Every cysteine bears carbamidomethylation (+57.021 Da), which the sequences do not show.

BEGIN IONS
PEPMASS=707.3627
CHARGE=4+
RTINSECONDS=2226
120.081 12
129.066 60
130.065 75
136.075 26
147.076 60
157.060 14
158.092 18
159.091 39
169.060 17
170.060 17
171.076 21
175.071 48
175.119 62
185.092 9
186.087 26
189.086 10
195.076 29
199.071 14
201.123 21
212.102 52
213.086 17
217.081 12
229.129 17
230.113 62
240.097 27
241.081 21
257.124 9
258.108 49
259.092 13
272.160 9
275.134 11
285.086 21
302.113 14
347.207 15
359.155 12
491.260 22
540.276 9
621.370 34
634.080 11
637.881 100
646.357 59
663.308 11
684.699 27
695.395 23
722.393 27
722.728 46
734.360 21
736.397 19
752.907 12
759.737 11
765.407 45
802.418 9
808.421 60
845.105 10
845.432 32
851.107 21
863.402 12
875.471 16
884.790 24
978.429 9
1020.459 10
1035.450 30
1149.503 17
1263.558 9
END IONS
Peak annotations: y11 2+ at 637.881; y1 at 175.119; int. TQ at 230.113; a2 at 147.076; y20 3+ at 808.421; y16 3+ at 646.357; int. TQ-H2O at 212.102; b3-H2O at 258.108; b2 at 175.071; y18 3+ isotope at 722.728; y19 3+ at 765.407; y5 at 621.370; y18 3+ at 722.393; y17 3+ at 684.699; immonium Y at 136.075; y12 2+ at 695.395; int. ST-H2O at 171.076; y21 3+ at 851.107; int. EE-H2O at 241.081; y6 at 736.397; y1-NH3 at 158.092; y2-NH3 at 229.129; y7-NH3 at 875.471; b2-H2O at 157.060; int. EE at 259.092; int. TQE at 359.155; y13 2+ at 752.907; int. ST at 189.086
Top hit: SSTQEELDYLRDDLGLVRDYLVAR (prob. 99%)
Modified residues: none
Calculated mass: 2825.4196 Da
Precursor error: +0.8 ppm
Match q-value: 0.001
Observed mass: 2825.422 Da
Stretches of unproven order: Y9-R11, L14-R18, Y20-A23

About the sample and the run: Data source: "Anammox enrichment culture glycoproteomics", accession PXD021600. The study's record names Candidatus Kuenenia stuttgartensis and Candidatus Brocadia sapporoensis. Sample details: material: enrichment culture biomass. Enzyme: trypsin. Instrument and fragmentation method: Q Exactive, HCD.